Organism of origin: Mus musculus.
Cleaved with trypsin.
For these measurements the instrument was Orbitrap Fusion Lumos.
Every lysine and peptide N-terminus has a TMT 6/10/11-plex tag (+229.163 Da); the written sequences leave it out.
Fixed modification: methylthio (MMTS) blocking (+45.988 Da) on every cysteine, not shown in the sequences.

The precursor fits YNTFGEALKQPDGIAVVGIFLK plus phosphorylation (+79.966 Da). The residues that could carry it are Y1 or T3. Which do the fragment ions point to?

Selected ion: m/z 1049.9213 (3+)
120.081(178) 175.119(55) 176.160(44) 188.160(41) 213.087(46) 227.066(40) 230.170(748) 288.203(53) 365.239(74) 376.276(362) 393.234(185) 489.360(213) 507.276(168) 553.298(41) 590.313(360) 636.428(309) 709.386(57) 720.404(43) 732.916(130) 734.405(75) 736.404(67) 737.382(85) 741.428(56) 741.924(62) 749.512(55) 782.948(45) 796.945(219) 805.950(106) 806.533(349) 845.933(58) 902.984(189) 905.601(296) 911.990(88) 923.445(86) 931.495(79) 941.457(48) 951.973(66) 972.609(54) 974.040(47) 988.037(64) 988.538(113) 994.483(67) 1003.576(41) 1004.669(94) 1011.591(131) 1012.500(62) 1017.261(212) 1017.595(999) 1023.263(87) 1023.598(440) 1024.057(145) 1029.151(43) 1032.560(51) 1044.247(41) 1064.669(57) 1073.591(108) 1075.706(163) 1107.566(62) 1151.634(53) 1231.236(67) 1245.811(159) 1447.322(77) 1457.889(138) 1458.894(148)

T3 carries the modification: YNT[+79.9663]FGEALKQPDGIAVVGIFLK. Localization to T3 is in line with b1 at 393.234 and b2 at 507.276; localization to Y1 is not.

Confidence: confident
Matched peaks: 376.276 is y1, 489.360 is y2, 636.428 is y3, 749.512 is y4, 806.533 is y5, 905.601 is y6, 1004.669 is y7, 1075.706 is y8, 1245.811 is y10, 1457.889 is y12, 393.234 is b1, 507.276 is b2, 845.933 is b10^2+, 951.973 is b12^2+, 590.313 is b3-98, 737.382 is b4-98, 923.445 is b6-98, 994.483 is b7-98, 1107.566 is b8-98, 732.916 is b9-98^2+, 796.945 is b10-98^2+, 902.984 is b12-98^2+, 931.495 is b13-98^2+, 988.037 is b14-98^2+, 365.239 is a1, 1017.261 is prec-98^3+, 1044.247 is prec-17^3+, 213.087 is int PD, 553.298 is int PDGIAV, 120.081 is F immonium, 230.170 is intact tag, 988.538 is b14-98^2+ 13C, 1458.894 is y12 13C